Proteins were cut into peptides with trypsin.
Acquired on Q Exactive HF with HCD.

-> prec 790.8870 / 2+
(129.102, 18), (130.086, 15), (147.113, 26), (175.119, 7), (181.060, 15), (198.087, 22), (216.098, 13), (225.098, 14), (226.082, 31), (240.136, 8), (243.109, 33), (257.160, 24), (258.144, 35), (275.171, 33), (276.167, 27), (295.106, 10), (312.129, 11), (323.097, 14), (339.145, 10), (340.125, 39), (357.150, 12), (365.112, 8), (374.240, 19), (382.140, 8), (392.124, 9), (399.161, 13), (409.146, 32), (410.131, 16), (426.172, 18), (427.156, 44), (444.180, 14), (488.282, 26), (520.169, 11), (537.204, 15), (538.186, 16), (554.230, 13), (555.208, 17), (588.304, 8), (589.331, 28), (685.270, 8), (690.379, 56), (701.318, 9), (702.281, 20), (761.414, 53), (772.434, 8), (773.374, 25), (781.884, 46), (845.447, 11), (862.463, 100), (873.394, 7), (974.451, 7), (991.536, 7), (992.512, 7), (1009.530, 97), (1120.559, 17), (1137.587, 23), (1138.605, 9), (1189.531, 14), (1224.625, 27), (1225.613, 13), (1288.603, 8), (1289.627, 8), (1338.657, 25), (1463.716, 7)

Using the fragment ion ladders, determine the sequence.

Since the precursor at m/z 790.8870 has charge 2+, its neutral mass is 1579.759 Da.

Series: y; read from: C-terminus; start: water plus a proton (19.018):
y1 147.113: +128.095 = K
y2 275.171: +128.058 = Q
y3 374.240: +99.069 = V
y4 488.282: +114.042 = N
y5 589.331: +101.049 = T
y6 690.379: +101.048 = T
y7 761.414: +71.035 = A
y8 862.463: +101.049 = T
y9 1009.530: +147.067 = F
y10 1137.587: +128.057 = Q
y11 1224.625: +87.038 = S
y12 1338.657: +114.032 = N
The whole peptide (MH+) lies 242.11 above the last y ion, matching maybe E + L/I, or N + Q; order not shown

From a start of one proton (1.007), the b ions read from the N-terminal end:
b2 243.109: +242.102 = maybe N + Q; order not shown
b3 357.150: +114.041 = N
b4 444.180: +87.030 = S

Combined: [242.102]NSQFTATTNVQK. These steps give only the mass of each gap.

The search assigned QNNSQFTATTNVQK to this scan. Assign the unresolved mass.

242.102: QN, 242.102 by calculation
Calculated mass 1579.759 Da; observed 1579.759 Da.

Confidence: 99%
Peaks accounted for:
147.113	y1 +K
275.171	y2 +Q
374.240	y3 +V
488.282	y4 +N
589.331	y5 +T
690.379	y6 +T
761.414	y7 +A
862.463	y8 +T
1009.530	y9 +F
1137.587	y10 +Q
1224.625	y11 +S
1338.657	y12 +N
243.109	b2 +QN
357.150	b3 +N
444.180	b4 +S
129.102	y1-H2O
130.086	y1-NH3
257.160	y2-H2O
258.144	y2-NH3
992.512	y9-NH3
1120.559	y10-NH3
225.098	b2-H2O
226.082	b2-NH3
339.145	b3-H2O
340.125	b3-NH3
426.172	b4-H2O
427.156	b4-NH3
554.230	b5-H2O
702.281	b6-NH3
1189.531	b11-H2O
781.884	precursor-H2O 2+
198.087	int(SQ-H2O)
216.098	int(SQ)